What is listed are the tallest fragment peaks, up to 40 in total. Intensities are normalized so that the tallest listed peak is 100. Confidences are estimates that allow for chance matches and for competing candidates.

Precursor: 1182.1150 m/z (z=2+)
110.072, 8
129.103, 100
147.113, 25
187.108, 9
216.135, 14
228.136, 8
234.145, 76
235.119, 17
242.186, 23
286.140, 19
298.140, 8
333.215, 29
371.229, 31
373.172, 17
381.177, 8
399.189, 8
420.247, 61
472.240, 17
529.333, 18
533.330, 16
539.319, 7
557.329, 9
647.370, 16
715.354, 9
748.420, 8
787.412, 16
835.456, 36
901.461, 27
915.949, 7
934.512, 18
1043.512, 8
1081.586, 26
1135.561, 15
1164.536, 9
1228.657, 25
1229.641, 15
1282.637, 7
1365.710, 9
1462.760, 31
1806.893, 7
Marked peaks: 147.113 (y1+ +K), 234.145 (y2+ +S), 333.215 (y3+ +V), 420.247 (y4+ +S), 533.330 (y5+ +L), 647.370 (y6+ +N), 748.420 (y7+ +T), 835.456 (y8+ +S), 934.512 (y9+ +V), 1081.586 (y10+ +F), 1228.657 (y11+ +F), 1365.710 (y12+ +H), 1462.760 (y13+ +P), 1806.893 (y16+ +TEN), 242.186 (b2+ +LK), 371.229 (b3+ +E), 557.329 (b5+ +SV), 787.412 (b7+ +TE), 901.461 (b8+ +N), 1135.561 (b10+ +PH), 1282.637 (b11+ +F), 715.354 (b12++ +F), 915.949 (b16++), 129.103 (y1-H2O+), 216.135 (y2-H2O+), 539.319 (b5-H2O+), 529.333 (a5+), 187.108 (int(SV)), 228.136 (int(NL)), 235.119 (int(PH)), 110.072 (Imm-H)
Rank 1: LKESVTENPHFFVSTNLSVSK [99%]
Precursor mass error: -0.6 ppm | Matched intensity: 87% | Bonds covered: 17 of 20 | Precursor neutral mass: 2362.215 Da | Residues the ladder does not order: L1-K2, S4-V5, T6-E7

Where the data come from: Sample organism: Neurospora crassa. The sample: strain: FGSC 2489; genotype: wild type; medium: Vogel's salts, pre-grown on 2% sucrose; treatment: cellobiose; dose: 0.5%; time: 2 minute. Protein cleavage by trypsin. Instrument = Q Exactive.